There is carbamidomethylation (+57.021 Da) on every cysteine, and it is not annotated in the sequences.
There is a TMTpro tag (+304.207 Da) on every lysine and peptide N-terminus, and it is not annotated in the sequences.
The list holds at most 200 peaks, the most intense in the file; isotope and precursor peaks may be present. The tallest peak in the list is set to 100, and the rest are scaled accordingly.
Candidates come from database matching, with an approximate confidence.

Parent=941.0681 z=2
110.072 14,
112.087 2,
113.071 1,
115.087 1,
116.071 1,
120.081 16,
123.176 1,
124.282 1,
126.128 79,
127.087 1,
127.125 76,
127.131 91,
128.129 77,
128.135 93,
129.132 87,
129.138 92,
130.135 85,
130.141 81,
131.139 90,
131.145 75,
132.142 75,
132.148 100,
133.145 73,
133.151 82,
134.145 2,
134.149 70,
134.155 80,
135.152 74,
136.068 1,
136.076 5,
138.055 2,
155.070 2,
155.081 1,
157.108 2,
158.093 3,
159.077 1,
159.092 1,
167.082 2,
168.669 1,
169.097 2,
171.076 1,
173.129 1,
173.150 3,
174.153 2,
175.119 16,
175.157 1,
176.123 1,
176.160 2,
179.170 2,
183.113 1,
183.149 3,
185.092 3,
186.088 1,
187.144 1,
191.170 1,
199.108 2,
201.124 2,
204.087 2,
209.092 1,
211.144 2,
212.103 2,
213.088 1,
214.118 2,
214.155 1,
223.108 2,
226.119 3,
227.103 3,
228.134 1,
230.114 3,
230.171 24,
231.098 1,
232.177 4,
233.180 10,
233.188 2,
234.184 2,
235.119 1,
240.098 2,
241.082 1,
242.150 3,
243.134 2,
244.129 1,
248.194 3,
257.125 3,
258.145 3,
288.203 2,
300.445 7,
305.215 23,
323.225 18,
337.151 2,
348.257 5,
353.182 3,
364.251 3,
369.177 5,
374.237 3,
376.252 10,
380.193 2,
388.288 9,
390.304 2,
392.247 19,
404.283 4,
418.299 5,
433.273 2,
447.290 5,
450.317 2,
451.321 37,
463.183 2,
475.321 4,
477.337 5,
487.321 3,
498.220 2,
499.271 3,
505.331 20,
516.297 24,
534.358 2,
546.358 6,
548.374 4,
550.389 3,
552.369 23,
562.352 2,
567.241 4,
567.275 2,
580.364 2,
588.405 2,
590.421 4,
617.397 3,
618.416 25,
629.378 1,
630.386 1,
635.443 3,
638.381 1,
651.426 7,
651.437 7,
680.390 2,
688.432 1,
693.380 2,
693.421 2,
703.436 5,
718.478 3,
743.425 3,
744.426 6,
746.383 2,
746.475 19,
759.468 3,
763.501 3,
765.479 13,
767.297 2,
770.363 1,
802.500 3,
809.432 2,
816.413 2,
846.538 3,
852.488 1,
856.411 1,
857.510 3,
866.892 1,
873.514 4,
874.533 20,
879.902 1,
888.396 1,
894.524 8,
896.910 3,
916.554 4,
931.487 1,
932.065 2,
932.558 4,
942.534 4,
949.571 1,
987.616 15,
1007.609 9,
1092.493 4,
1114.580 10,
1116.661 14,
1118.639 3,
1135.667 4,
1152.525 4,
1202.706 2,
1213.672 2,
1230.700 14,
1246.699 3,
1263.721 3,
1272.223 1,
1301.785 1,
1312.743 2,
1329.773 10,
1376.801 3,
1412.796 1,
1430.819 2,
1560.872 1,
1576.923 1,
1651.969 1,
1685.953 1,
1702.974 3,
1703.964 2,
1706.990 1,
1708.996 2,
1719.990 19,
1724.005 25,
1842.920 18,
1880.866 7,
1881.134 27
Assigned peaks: 451.321 -> y1, 552.369 -> y2, 651.437 -> y3, 765.479 -> y4, 894.524 -> y5, 1007.609 -> y6, 1135.667 -> y7, 1263.721 -> y8, 1376.801 -> y9, 392.247 -> b1, 505.331 -> b2, 618.416 -> b3, 746.475 -> b4, 874.533 -> b5, 987.616 -> b6, 1116.661 -> b7, 1230.700 -> b8, 1329.773 -> b9, 1430.819 -> b10, 534.358 -> y2-H2O, 1118.639 -> y7-NH3, 1246.699 -> y8-NH3, 680.390 -> y9-NH3 2+, 487.321 -> b2-H2O, 857.510 -> b5-NH3, 1213.672 -> b8-NH3, 1312.743 -> b9-NH3, 364.251 -> a1, 477.337 -> a2, 590.421 -> a3, 718.478 -> a4, 846.538 -> a5, 1202.706 -> a8, 1301.785 -> a9, 932.065 -> p-H2O 2+, 932.558 -> p-NH3 2+, 1881.134 -> p, 305.215 -> cleaved tag, 126.128 -> reporter ion, 127.125 -> reporter ion, 127.131 -> reporter ion, 128.129 -> reporter ion, 128.135 -> reporter ion, 129.132 -> reporter ion, 129.138 -> reporter ion, 130.135 -> reporter ion, 130.141 -> reporter ion, 131.139 -> reporter ion, 131.145 -> reporter ion, 132.142 -> reporter ion, 132.148 -> reporter ion, 133.145 -> reporter ion, 133.151 -> reporter ion, 134.145 -> reporter ion, 134.149 -> reporter ion, 134.155 -> reporter ion, 135.152 -> reporter ion
Assignment: SLLQQLENVTK
Assignment confidence: near certain, 99%
Other candidates: none in contention
Chemical formula: C71[13C]14H147N17[15N]4O25
Precursor error: -0.6 ppm
Matched intensity: 78%
Cleavages seen: 10 of 10
Protein: E3 ubiquitin-protein ligase TRIM33 (TRIM33, Q9UPN9)
Species: Homo sapiens
Neutral mass: 1880.122 Da

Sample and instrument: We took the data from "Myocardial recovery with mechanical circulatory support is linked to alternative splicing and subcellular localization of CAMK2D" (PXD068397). The material is from Homo sapiens. Proteins were cut into peptides with trypsin. Instrument used: Q Exactive HF-X. Note that fragments of known charge are reported as if singly charged.